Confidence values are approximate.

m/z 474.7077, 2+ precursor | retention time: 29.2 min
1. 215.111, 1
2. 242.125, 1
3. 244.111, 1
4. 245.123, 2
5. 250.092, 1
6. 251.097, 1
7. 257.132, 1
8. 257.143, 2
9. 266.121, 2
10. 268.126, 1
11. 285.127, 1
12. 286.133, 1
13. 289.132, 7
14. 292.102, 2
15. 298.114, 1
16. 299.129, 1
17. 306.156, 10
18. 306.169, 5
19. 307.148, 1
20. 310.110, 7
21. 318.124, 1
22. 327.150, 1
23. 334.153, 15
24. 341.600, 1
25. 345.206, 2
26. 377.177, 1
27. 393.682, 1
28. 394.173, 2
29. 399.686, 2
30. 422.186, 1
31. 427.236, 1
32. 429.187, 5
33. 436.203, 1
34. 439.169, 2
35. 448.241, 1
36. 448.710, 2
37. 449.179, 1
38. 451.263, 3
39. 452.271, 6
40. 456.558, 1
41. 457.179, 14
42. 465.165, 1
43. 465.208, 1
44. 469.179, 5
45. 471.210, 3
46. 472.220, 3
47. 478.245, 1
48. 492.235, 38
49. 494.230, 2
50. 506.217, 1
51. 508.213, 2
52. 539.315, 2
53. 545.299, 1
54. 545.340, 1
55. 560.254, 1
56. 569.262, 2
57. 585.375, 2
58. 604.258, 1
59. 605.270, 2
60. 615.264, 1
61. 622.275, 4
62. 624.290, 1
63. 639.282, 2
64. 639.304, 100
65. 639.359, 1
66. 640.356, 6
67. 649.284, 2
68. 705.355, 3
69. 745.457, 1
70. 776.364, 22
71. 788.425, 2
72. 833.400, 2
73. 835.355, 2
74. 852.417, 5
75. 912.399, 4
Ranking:
- DGHFWMR	0.99
Modifications: none
Formula: C43H57N13O10S
Monoisotopic mass: 947.4072 Da
Error: -6.7 ppm
Matched intensity: 67%
Backbone bonds with an ion: 5 of 6
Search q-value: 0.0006
Source protein: Matrix metallopeptidase 30 (mmp30, A0A8D0D211)
Location: 307-313
Precursor neutral mass: 947.401 Da
Peak identities: y2-NH3 at 289.132; b3-H2O at 292.102; y2 at 306.156; b3 at 310.110; int(WM) at 318.124; int(FW) at 334.153; a4 at 429.187; b4-H2O at 439.169; b4 at 457.179; int(HFW) at 471.210; y3 at 492.235; y4-NH3 at 622.275; y4 at 639.304; y5 at 776.364; y6 at 833.400

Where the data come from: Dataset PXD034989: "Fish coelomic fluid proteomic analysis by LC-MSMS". Whole fluids stacked on NuPAGE gel and in-gel trypsin digested; HPLC fractions digested in solution. nanoLC on Aurora C18 column with 120 min (fluids) or 40 min (fractions) gradient, timsTOF Pro PASEF DDA. Cleavage enzyme: trypsin. Acquired on timsTOF Pro.